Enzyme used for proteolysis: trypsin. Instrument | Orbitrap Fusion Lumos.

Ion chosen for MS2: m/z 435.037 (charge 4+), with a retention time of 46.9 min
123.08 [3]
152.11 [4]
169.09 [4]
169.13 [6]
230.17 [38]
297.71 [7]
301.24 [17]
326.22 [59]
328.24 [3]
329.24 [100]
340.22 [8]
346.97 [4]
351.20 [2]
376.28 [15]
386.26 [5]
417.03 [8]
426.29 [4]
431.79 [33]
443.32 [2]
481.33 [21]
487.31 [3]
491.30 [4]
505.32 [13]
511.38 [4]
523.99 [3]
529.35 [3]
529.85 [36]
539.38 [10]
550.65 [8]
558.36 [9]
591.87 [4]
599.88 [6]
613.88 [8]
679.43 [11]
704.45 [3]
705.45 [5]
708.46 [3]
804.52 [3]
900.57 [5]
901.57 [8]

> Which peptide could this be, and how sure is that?
1. [TMT6plex]-VPLT[Dehydrated]GPVK[TMT6plex]EK[TMT6plex] - 0.90

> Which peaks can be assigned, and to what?
* 376.28 = y1
* 505.32 = y2
* 431.79 = y3²⁺
* 481.33 = y4²⁺
* 529.85 = y5²⁺
* 558.36 = y6²⁺
* 599.88 = y7²⁺
* 329.24 = b1
* 426.29 = b2
* 539.38 = b3
* 679.43 = b5
* 487.31 = y2-H2O
* 301.24 = a1
* 511.38 = a3
* 351.20 = int(PLT[Dehydrated]G)
* 230.17 = cleaved tag

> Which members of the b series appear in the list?
b1, b2, b3 and b5.